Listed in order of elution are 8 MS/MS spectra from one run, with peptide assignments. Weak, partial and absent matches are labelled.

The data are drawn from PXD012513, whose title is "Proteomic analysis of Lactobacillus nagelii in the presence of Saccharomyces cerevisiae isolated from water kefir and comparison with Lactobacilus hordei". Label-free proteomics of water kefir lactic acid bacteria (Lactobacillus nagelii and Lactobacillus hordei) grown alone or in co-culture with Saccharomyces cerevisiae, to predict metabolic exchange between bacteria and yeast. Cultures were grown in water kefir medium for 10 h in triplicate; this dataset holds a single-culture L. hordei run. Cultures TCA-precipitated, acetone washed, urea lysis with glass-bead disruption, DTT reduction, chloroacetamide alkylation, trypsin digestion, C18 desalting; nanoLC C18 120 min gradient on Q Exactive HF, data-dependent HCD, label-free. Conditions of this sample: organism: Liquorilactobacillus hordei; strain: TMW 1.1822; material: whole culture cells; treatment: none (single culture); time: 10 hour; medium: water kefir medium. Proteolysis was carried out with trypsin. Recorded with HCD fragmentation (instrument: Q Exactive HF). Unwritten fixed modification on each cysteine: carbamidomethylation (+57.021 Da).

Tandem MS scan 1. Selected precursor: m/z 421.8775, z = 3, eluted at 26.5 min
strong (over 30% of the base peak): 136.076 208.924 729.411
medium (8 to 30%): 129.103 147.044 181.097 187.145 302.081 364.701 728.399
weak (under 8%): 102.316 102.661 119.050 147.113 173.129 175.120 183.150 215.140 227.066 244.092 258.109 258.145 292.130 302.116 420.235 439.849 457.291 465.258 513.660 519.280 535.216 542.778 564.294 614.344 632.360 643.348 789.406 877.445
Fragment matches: 147.11 y1, 519.28 y4, 632.36 y5, 729.41 y6, 292.13 b2, 535.22 b4, 129.10 y1-H2O, 258.15 y2-H2O, 614.34 y5-H2O, 420.24 y7-H2O 2+, 244.09 internal QD, 136.08 immonium Y
Proposed peptides:
  YQDQPLDKEK 90%
Calculated mass: 1262.6143 Da
Observed mass: 1262.611 Da

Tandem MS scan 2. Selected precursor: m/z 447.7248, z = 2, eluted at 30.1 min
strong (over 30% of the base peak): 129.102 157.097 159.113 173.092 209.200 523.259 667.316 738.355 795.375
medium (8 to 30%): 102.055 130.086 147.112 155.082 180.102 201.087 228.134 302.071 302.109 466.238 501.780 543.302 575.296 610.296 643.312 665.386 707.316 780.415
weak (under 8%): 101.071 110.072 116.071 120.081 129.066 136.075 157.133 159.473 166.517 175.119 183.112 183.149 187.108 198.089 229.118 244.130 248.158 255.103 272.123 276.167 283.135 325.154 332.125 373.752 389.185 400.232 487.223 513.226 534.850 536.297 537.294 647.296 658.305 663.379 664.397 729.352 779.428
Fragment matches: none made
Proposed peptides: no confident match
Observed mass: 893.435 Da

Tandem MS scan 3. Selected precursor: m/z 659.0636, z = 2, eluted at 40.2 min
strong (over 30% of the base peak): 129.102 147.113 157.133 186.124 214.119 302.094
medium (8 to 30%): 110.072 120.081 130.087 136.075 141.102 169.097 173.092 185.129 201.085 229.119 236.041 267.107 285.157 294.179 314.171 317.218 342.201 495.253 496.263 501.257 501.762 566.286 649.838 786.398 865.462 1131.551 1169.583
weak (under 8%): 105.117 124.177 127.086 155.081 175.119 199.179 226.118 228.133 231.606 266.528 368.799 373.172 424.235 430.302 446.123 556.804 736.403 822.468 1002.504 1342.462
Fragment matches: none made
Proposed peptides: none found
Observed mass: 1316.113 Da

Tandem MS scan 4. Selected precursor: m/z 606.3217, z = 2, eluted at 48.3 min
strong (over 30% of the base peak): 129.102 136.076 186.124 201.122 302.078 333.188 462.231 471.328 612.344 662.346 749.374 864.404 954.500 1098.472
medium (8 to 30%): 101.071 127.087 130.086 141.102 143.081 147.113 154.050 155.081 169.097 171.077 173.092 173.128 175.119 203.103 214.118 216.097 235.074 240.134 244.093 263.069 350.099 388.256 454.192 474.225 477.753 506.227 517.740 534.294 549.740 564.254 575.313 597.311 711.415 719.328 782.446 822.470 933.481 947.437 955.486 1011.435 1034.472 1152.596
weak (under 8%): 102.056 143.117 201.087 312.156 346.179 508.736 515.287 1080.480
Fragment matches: 147.11 y1, 388.26 y4, 612.34 y6, 711.42 y7, 782.45 y8, 954.50 y10, 477.75 y10 2+, 534.29 y11 2+, 129.10 y1-H2O, 130.09 y1-NH3, 240.13 b3-H2O, 597.31 precursor-H2O 2+, 244.09 internal GDA
Proposed peptides:
  GSLGDAVSHGALK 98%
Calculated mass: 1210.6306 Da
Observed mass: 1210.629 Da
Likely interfering peptide: ISM[Oxidation]DSSIEGTR [z=2] - 175.12 y1, 201.12 b2, 333.19 y3, 462.23 y4, 575.31 y5, 662.35 y6, 749.37 y7, 864.40 y8, 1011.44 y9, 1098.47 y10

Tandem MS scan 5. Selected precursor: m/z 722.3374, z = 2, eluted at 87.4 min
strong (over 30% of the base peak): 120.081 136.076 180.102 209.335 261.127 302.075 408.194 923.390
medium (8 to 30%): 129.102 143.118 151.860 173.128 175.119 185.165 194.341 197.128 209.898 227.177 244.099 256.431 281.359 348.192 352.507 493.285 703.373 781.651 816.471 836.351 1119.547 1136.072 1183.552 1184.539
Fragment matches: none made
Proposed peptides: no confident match
Observed mass: 1442.660 Da

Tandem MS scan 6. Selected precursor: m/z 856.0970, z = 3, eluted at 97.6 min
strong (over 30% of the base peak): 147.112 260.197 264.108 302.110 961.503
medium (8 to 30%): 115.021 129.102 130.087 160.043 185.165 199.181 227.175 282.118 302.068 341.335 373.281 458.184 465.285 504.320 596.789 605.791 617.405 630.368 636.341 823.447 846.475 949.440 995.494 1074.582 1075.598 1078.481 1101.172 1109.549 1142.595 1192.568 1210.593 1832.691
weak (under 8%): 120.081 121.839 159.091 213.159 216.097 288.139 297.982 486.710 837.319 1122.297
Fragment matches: none made
Proposed peptides: none found
Observed mass: 2565.269 Da

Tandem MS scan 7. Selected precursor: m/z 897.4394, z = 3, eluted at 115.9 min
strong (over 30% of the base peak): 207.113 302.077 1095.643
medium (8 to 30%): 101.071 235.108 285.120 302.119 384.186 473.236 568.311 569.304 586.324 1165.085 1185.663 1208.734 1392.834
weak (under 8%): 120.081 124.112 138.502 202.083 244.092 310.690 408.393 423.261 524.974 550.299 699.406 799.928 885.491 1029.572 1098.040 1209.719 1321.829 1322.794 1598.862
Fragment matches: 423.26 y3, 1029.57 y8, 1185.66 y10, 1598.86 y14, 799.93 y14 2+, 235.11 b2, 207.11 a2, 101.07 immonium Q, 120.08 immonium F
Proposed peptides:
  SFQDTNNDGIGDLQGVIQHLDYLK 60%
Observed mass: 2689.296 Da

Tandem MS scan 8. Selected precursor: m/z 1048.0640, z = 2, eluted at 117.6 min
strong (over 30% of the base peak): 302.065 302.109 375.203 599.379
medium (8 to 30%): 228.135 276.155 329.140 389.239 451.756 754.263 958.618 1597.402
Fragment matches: 276.16 y2, 389.24 y3, 599.38 y5, 228.14 b2, 375.20 b3
Proposed peptides:
  NLFIM[Oxidation]ESQSAVFLPIIEK 90%
Calculated mass: 2094.1071 Da
Observed mass: 2094.113 Da